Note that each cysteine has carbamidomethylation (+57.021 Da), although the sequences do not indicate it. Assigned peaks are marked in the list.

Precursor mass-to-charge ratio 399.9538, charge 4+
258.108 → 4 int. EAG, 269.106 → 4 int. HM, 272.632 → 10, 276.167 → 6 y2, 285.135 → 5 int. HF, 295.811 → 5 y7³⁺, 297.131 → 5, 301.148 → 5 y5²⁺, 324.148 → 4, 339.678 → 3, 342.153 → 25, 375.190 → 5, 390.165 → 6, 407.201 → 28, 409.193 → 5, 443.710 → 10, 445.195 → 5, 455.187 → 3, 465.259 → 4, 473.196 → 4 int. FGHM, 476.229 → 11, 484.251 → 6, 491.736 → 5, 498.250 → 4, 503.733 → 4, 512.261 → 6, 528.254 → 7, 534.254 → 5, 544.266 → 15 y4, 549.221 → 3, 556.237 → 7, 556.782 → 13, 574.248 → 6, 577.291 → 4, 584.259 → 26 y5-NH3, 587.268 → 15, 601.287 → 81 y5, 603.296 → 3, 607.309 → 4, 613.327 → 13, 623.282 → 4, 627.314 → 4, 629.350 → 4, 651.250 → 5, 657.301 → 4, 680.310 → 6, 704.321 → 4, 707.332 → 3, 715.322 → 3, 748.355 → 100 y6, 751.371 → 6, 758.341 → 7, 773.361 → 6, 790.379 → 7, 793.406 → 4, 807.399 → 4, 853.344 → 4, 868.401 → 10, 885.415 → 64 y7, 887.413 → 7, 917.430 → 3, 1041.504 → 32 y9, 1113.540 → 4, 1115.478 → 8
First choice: ELLEAGVHFGHMTR
Certainty: 0.99
PTMs: none | Chemical formula: C70H109N21O20S | Precursor mass error: -1.1 ppm | Intensity explained: 51% | Backbone bonds with an ion: 6 of 13 | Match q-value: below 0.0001 | Protein: Small ribosomal subunit protein uS2 (rpsB, A5FJG9) | Protein's organism: Flavobacterium johnsoniae | Observed mass: 1595.786 Da

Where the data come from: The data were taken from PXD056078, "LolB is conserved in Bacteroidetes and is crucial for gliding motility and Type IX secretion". Sample: Flavobacterium johnsoniae. Digested with trypsin. Data were collected on timsTOF Pro.